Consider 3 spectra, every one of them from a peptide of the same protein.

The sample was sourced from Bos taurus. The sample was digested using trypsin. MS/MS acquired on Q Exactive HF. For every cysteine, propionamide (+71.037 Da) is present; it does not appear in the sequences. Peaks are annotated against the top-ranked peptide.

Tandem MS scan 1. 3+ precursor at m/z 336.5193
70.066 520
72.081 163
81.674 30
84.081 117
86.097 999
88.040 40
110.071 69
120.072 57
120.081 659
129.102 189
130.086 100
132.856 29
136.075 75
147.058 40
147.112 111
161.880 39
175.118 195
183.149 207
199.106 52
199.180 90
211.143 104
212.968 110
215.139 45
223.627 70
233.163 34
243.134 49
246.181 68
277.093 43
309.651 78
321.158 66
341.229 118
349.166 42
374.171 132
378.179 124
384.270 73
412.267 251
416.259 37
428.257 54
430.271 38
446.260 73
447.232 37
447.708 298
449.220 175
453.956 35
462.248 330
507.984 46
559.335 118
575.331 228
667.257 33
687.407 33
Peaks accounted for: Imm-K-17 = 84.081; Imm-L/I = 86.097; Imm-F = 120.081; y1-18 = 129.102; y1-17 = 130.086; y1 = 147.112; y2 = 321.158; b3 = 341.229; y3 = 378.179; a4 = 384.270; b4 = 412.267; y4 = 449.220; b5 = 559.335
Assignment: RIAAFAGCK, probability 0.99

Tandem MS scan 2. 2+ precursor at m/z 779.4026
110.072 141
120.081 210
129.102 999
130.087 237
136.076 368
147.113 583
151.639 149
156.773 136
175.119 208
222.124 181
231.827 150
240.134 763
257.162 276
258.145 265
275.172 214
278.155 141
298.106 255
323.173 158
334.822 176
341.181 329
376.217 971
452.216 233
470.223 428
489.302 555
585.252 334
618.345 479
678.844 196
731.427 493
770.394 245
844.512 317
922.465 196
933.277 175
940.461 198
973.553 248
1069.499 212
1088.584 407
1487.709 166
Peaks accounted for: y1-18 = 129.102; y1-17 = 130.087; y1 = 147.113; b2-18 = 222.124; b2 = 240.134; y2-18 = 257.162; y2-17 = 258.145; y2 = 275.172; b3-18 = 323.173; b3 = 341.181; y3 = 376.217; b4-18 = 452.216; b4 = 470.223; y4 = 489.302; b5 = 585.252; y5 = 618.345; y6 = 731.427; precursor-18^2+ = 770.394; y7 = 844.512; b8 = 940.461; y8 = 973.553; b9 = 1069.499; y9 = 1088.584
Assignment: (-17.03)-QKTEDELLEITQK, probability 0.99

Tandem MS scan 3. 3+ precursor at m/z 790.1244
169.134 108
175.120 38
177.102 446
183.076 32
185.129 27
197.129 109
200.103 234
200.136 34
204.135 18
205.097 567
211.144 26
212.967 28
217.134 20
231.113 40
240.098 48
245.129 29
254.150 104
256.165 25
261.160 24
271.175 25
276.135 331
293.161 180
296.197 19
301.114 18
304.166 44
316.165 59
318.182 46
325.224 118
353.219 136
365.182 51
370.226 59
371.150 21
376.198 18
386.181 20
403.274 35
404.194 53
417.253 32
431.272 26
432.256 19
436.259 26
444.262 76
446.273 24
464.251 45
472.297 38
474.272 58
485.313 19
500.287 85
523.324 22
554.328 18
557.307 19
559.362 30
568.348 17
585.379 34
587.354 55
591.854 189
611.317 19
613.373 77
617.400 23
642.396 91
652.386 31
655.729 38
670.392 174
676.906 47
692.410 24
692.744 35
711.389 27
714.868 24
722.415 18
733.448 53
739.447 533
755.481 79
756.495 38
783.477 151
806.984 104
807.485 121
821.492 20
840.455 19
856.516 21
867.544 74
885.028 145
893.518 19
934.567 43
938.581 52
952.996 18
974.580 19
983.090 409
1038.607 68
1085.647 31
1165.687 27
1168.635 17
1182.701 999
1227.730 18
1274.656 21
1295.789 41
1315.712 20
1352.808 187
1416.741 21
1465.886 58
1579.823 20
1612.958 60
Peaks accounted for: internal PV-28 = 169.134; y1 = 175.120; a2 = 177.102; internal PV = 197.129; internal AQ = 200.103; b2 = 205.097; internal IP = 211.144; internal PF-28 = 217.134; internal PF = 245.129; internal PVG = 254.150; internal VGV = 256.165; internal FL = 261.160; y2-17 = 271.175; b3 = 276.135; internal GVF = 304.166; internal PFA = 316.165; internal FLG = 318.182; internal PVGV = 353.219; y7^2+ = 370.226; a4 = 376.198; b4-18 = 386.181; b4 = 404.194; internal GVFL = 417.253; y4 = 432.256; internal PFAK = 444.262; internal PVGVF = 500.287; y11^2+ = 591.854; internal PVGVFL = 613.373; y6 = 642.396; y13^2+ = 676.906; y7-17 = 722.415; y14^2+ = 733.448; y7 = 739.447; y15^2+ = 806.984; y15^2+ isotope = 807.485; y16^2+ = 856.516; y8 = 867.544; y17^2+ = 885.028; y18^2+ = 934.567; y9 = 938.581; y19-17^2+ = 974.580; y19^2+ = 983.090; y20-17^2+ = 1038.607; y10 = 1085.647; y11 = 1182.701; y12 = 1295.789; y13 = 1352.808; y14 = 1465.886; y15 = 1612.958
Assignment: GFAQPVGVFLGIPFAKPPLGSLR, probability 0.99

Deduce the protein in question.
Carboxylic ester hydrolase (BREH1, F6RL89).

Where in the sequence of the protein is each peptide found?
GFAQPVGVFLGIPFAKPPLGSLR (43-65), RIAAFAGCK (267-275), QKTEDELLEITQK (288-300).

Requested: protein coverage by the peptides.
Of the 567 residues in the protein, the peptides cover 45, or 8%.